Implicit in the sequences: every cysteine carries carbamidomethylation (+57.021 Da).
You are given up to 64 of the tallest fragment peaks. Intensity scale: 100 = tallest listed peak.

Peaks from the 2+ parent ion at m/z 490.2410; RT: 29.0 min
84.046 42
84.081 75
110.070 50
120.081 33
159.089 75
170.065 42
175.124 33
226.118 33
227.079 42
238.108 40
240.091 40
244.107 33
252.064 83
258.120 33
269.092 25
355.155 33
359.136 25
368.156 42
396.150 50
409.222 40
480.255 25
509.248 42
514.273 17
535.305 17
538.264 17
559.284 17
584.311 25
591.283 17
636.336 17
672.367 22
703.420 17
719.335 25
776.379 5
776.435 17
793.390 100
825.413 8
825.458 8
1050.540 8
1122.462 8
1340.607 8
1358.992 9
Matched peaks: 175.124: y1, 409.222: y3, 480.255: y4, 793.390: y7, 244.107: b2, 591.283: y5-17, 719.335: y6-17, 776.379: y7-17, 84.046: Q-17 immonium, 120.081: F immonium, 159.089: W immonium
Peptide: WGQQAFSR
How sure: 0.99
Mods: none; Formula: C44H62N14O12; Calculated monoisotopic mass: 978.4672 Da; Error: +0.3 ppm; Explained intensity: 33%; Cleavages seen: 5 of 7; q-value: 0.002; Neutral mass: 978.467 Da; Residues the ladder does not order: F6-S7

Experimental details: Proteins were digested with trypsin.